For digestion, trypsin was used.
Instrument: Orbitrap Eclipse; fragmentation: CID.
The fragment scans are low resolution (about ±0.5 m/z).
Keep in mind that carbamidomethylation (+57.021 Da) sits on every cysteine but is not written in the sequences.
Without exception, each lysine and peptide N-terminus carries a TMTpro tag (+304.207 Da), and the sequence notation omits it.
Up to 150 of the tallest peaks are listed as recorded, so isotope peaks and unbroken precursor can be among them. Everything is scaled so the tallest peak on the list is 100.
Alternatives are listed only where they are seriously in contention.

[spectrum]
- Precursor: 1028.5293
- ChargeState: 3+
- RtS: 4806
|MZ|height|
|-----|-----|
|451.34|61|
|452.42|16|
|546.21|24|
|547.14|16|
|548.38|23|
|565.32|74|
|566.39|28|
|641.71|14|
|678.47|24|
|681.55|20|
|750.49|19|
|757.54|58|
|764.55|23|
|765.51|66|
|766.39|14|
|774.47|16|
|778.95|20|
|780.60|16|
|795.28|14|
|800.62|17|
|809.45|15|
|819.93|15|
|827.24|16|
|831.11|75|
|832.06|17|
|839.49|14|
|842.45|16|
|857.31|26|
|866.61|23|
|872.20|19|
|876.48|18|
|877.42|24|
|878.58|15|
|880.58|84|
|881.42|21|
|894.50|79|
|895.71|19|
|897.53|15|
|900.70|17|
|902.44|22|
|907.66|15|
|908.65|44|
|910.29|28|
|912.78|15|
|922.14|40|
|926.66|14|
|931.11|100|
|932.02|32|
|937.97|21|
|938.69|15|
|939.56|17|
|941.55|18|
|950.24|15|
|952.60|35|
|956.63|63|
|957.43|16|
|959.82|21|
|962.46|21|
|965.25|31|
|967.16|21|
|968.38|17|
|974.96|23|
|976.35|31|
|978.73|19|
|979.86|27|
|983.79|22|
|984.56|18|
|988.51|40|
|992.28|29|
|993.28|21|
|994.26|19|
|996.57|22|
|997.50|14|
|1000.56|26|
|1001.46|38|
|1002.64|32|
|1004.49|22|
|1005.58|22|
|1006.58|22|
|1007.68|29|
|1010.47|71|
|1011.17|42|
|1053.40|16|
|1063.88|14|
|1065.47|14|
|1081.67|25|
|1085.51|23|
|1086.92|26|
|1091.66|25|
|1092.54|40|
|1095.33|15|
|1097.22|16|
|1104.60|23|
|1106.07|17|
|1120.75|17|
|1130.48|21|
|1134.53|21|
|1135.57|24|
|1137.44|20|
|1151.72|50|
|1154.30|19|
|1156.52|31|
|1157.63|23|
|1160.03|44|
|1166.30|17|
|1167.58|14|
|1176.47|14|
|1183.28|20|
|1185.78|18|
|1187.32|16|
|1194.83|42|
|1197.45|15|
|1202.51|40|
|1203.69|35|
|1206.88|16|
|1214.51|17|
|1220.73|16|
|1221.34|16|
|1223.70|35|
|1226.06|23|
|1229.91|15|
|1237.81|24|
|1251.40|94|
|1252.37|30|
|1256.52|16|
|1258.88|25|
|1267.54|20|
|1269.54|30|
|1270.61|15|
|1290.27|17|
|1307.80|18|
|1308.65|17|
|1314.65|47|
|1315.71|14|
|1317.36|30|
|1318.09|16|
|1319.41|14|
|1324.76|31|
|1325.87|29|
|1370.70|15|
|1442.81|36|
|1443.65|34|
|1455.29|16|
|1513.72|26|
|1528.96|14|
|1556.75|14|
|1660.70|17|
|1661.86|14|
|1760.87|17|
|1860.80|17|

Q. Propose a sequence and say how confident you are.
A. TSTSNVEQYQAM[Oxidation]VTSLEESLNK
How sure: 0.99
Other possibilities: -

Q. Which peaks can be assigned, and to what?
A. 931.11: b14 2+ | 1251.40: b20-H2O 2+ | 880.58: b13 2+ | 894.50: y5 or b6 | 831.11: b12 2+ | 565.32: y2 | 765.51: y4 | 451.34: y1 | 757.54: b11 2+ | 1314.65: b9 | 1160.03: b18 2+ | 1194.83: b19-H2O 2+ | 1202.51: y18 2+ | 922.14: b14-H2O 2+ | 1442.81: b10 | 1223.70: y8 | 1443.65: b10 isotope | 1324.76: y9 | 1317.36: b21 2+ | 1325.87: y9 isotope | 1513.72: b11 | 678.47: y3 | 548.38: y2-NH3 | 1005.58: b7-H2O or y6-H2O | 1134.53: b8-NH3 | 967.16: y14 2+ | 1660.70: b12 | 452.42: y1 isotope | 766.39: y4 isotope | 1315.71: b9 isotope | 1661.86: b12 isotope

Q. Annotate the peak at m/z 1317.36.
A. m/z: 1317.36 | Ion: b21 2+ | Description: the first 21 residues (TSTSNVEQYQAMVTSLEESLN), charge 2+

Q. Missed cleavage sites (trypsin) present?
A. Zero missed sites.

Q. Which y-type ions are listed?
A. y1, y2, y3, y4, y8, y9, y14 and y18.

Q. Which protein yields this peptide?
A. Nucleoprotein TPR (TPR, P12270), residues 957 to 978.